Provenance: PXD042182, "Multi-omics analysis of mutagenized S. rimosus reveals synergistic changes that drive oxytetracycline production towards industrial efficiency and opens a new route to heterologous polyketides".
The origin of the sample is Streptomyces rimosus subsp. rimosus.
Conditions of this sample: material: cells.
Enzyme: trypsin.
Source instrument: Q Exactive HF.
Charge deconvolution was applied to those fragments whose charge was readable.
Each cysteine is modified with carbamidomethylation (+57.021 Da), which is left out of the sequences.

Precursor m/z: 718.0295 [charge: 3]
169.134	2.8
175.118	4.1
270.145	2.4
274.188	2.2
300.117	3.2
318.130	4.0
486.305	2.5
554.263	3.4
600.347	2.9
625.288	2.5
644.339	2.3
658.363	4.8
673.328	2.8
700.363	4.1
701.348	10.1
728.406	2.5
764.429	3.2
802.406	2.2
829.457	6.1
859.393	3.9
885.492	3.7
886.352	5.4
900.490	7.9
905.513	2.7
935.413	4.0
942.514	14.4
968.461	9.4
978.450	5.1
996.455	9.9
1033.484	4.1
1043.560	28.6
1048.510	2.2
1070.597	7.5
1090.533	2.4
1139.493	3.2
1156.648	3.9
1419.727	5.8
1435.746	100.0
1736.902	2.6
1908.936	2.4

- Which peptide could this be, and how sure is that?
  1. TTDVHAFSHITGGGLANNLAR: 90%

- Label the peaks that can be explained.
  175.118 = y1, 658.363 = y6, 885.492 = y9, 942.514 = y10, 1043.560 = y11, 1156.648 = y12, 318.130 = b3, 554.263 = b5, 625.288 = b6, 859.393 = b8, 996.455 = b9, 300.117 = b3-H2O, 978.450 = b9-H2O, 968.461 = a9